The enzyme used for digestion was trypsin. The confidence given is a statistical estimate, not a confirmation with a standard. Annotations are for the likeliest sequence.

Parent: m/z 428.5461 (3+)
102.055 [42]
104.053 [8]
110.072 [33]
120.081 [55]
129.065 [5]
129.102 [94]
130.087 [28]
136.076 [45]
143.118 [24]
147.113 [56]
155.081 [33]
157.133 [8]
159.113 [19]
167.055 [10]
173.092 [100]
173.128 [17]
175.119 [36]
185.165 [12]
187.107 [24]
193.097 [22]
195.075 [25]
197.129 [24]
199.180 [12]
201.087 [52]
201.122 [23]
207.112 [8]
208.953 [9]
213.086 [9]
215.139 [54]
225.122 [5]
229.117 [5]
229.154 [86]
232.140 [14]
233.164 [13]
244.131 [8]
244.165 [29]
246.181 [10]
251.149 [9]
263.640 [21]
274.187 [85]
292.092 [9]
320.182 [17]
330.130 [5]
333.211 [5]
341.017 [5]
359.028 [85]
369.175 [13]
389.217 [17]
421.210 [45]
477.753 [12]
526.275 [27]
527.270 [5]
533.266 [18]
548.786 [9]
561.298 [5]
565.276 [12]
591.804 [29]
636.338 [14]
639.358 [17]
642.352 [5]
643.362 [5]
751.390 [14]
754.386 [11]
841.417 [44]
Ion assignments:
175.119 → y1
274.187 → y2
389.217 → y3
526.275 → y4
263.640 → y4(2+)
639.358 → y5
320.182 → y5(2+)
754.386 → y6
841.417 → y7
421.210 → y7(2+)
477.753 → y8(2+)
201.087 → b2
330.130 → b3
533.266 → y9-H2O(2+)
173.092 → a2
102.055 → imm(E)
110.072 → imm(H)
Potential peptides:
* AEEISDLHDVR (confidence 99%)
PTMs: none
Calculated mass: 1282.6153 Da
Intensity explained: 36%
Residues the ladder does not order: A1-E2